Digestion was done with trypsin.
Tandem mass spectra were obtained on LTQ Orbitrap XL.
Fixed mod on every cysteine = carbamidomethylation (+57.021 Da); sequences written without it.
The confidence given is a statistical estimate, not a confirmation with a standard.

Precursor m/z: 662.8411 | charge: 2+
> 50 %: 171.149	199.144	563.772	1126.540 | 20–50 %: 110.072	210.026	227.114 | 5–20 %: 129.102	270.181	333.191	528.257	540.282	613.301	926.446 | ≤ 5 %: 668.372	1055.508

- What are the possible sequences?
  VVAEEEKALEHA
Confidence in the match: 0.99

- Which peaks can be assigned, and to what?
  171.15	a2
199.14	b2
563.77	y10++
1126.54	y10
110.07	Imm-H
227.11	y2
926.45	y8
270.18	b3
528.26	b5
613.30	y11++
540.28	y5
1055.51	y9
668.37	y6

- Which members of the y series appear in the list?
  y2, y5, y6, y8, y9, y10 and y11.

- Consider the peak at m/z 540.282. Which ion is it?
  At m/z 540.282: y5, corresponding to the last 5 residues (ALEHA), charge 1+.

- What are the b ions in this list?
  b2, b3 and b5.

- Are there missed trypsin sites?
  The count is 1, after K7.